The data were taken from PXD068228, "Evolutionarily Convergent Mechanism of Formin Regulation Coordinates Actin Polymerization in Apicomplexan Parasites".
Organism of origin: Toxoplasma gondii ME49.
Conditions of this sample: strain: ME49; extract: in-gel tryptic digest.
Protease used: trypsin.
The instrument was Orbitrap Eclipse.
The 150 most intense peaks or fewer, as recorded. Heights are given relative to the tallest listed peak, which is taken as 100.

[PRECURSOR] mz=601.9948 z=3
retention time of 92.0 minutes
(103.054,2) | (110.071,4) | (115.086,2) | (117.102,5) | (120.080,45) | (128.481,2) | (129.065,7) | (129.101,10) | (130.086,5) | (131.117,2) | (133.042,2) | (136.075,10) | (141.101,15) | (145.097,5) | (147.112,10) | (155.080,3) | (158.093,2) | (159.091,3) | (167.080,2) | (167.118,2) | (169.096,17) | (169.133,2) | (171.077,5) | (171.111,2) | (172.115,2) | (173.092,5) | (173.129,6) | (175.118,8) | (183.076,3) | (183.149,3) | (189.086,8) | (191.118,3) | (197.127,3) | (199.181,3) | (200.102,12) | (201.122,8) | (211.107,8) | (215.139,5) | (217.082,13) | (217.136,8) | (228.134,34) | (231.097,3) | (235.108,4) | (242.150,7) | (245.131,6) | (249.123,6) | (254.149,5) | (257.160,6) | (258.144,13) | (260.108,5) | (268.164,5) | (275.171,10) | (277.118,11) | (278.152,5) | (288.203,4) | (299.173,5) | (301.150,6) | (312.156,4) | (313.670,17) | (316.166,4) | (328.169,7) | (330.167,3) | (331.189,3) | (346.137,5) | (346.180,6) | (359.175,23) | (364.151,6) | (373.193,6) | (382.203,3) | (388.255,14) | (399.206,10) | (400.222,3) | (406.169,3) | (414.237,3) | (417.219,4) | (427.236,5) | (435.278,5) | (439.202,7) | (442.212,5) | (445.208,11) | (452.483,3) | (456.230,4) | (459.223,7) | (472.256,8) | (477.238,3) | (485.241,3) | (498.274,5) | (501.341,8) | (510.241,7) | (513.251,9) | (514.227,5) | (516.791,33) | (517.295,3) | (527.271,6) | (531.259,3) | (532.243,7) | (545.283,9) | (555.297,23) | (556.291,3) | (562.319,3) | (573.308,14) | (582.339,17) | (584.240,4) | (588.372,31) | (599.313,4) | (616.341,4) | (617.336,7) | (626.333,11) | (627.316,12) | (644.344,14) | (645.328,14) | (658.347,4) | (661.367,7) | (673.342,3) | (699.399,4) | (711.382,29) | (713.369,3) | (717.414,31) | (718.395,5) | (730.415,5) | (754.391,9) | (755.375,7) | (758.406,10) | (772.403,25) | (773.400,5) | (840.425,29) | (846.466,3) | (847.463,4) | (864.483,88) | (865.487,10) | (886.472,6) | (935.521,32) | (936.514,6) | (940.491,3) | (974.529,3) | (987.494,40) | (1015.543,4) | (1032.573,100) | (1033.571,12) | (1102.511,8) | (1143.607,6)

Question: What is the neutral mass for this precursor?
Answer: The m/z less the proton mass (1.00728), all multiplied by 3, is 1802.963 Da.

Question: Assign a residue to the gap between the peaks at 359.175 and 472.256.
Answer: That is a gap of 113.081, so it matches leucine or isoleucine (L/I) (residue mass 113.084).

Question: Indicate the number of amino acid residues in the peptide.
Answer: It has 16 residues.

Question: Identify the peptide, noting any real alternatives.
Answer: VQMLTAQPAFESLLQK
Probability: 99%

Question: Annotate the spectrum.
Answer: [(120.080, "immonium F"), (129.101, "y1-H2O"), (130.086, "y1-NH3"), (141.101, "PA-CO internal"), (145.097, "TA-CO internal"), (147.112, "y1"), (155.080, "TA-H2O internal"), (169.096, "PA internal"), (173.092, "TA internal"), (173.129, "SL-CO internal"), (189.086, "ES-CO internal"), (197.127, "LT-H2O internal"), (200.102, "AQ internal"), (201.122, "SL internal"), (211.107, "b2-NH3"), (215.139, "LT internal"), (217.082, "ES internal"), (217.136, "ML-CO internal"), (228.134, "b2"), (242.150, "LQ internal"), (245.131, "ML internal"), (249.123, "FE-CO internal"), (257.160, "y2-H2O"), (258.144, "y2-NH3"), (260.108, "QM internal"), (275.171, "y2"), (277.118, "FE internal"), (301.150, "TAQ internal"), (312.156, "ESL-H2O internal"), (316.166, "PAF internal"), (328.169, "MLT-H2O internal"), (330.167, "ESL internal"), (346.180, "MLT internal"), (359.175, "b3"), (364.151, "FES internal"), (373.193, "QML internal"), (388.255, "y3"), (414.237, "LTAQ internal"), (417.219, "MLTA internal"), (445.208, "PAFE internal"), (472.256, "b4"), (477.238, "FESL internal"), (501.341, "y4"), (516.791, "y9++"), (517.295, "y9++ isotope"), (532.243, "PAFES internal"), (555.297, "b5-H2O"), (573.308, "b5"), (588.372, "y5"), (616.341, "y11++"), (626.333, "b6-H2O"), (627.316, "b6-NH3"), (644.344, "b6"), (645.328, "PAFESL internal"), (658.347, "y12-NH3++"), (699.399, "y6-H2O"), (717.414, "y6"), (754.391, "b7-H2O"), (755.375, "b7-NH3"), (772.403, "b7"), (773.400, "b7 isotope"), (846.466, "y7-H2O"), (847.463, "y7-NH3"), (864.483, "y7"), (865.487, "y7 isotope"), (935.521, "y8"), (940.491, "b9"), (1015.543, "y9-NH3"), (1032.573, "y9"), (1033.571, "y9 isotope"), (1143.607, "y10-NH3")]

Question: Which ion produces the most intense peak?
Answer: The signal at m/z 1032.573 corresponds to y9, namely the last 9 residues (PAFESLLQK), charge 1+.